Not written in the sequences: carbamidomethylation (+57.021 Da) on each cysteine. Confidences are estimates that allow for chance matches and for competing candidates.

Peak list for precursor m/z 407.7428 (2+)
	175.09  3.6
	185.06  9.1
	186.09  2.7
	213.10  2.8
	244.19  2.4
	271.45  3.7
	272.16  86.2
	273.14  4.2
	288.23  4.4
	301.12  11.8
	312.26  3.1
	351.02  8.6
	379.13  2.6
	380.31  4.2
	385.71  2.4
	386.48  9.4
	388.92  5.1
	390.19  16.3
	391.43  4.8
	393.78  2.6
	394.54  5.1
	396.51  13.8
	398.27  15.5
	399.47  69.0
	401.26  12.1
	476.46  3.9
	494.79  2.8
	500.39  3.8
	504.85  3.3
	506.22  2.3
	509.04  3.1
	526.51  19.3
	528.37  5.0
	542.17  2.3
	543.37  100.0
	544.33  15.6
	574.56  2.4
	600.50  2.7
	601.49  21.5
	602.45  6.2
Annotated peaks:
ion	m/z
y1+ +R	175.09
y3+ +TN	390.19
b2+ +[Acetyl]-IG	213.10
b3+ +V	312.26
b5+ +IT	526.51
y2-NH3+	272.16
a2+	185.06
Peptide: [Acetyl]-IGVITNR - fairly confident
Mods: acetylation on the N-terminus | Chemical formula: C35H63N11O11 | Theoretical neutral mass: 813.4709 Da | Matched intensity: 28% | Backbone bonds with an ion: 5 of 6 | Source protein: Small ribosomal subunit protein eS4 (Rps4x, P62702) | Species: Mus musculus | Observed mass: 813.471 Da

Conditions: In terms of species, the sample is from Mus musculus. Recorded for this sample: strain: 4T1; material: extracellular vesicles; treatment: vehicle (cremophor); time: 72 h; medium: EV-depleted medium with 5% FBS. Instrument | LTQ Orbitrap Elite. Low-resolution MS/MS; allow 0.5 m/z on fragment masses.